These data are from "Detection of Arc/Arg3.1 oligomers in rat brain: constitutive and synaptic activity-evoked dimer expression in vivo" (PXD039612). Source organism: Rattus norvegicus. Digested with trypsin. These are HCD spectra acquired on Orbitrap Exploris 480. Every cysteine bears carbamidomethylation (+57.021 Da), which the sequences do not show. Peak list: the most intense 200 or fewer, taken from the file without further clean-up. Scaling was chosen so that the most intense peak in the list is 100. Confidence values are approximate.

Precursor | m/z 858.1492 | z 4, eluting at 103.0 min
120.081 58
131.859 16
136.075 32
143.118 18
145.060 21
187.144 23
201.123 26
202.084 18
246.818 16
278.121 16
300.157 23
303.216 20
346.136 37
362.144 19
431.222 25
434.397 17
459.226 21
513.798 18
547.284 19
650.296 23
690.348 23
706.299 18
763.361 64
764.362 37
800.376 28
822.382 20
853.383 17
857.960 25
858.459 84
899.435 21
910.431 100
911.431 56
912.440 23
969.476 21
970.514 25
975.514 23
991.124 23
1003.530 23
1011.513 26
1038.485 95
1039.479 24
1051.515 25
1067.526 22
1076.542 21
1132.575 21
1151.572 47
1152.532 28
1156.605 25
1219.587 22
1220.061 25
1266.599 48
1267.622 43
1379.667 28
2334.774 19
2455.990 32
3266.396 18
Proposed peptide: SGSNIEQYIHDLDTNSFELDLQFSEDEKR
Certainty: probable
Other contenders: -
Molecular formula: C147H221N39O56; Calculated monoisotopic mass: 3428.5644 Da; Error: +0.9 ppm; Explained intensity: 48%; Source protein: 3-phosphoinositide-dependent protein kinase 1 (Pdpk1, O55173); Protein positions: 411-439; Organism: Rattus norvegicus; Order not shown by the fragments: S1-G2, E6-E18, S24-E25, D26-E27, K28-R29
Fragment matches:
m/z 303.216: y2
m/z 547.284: y4
m/z 763.361: y6
m/z 910.431: y7
m/z 1038.485: y8
m/z 1151.572: y9
m/z 1266.599: y10
m/z 1379.667: y11
m/z 690.348: y11^2+
m/z 991.124: y24^3+
m/z 800.376: y26^4+
m/z 145.060: b2
m/z 346.136: b4
m/z 459.226: b5
m/z 202.084: int. SN
m/z 120.081: immonium F
m/z 136.075: immonium Y
m/z 764.362: y6 M+1
m/z 911.431: y7 M+1
m/z 912.440: y7 M+2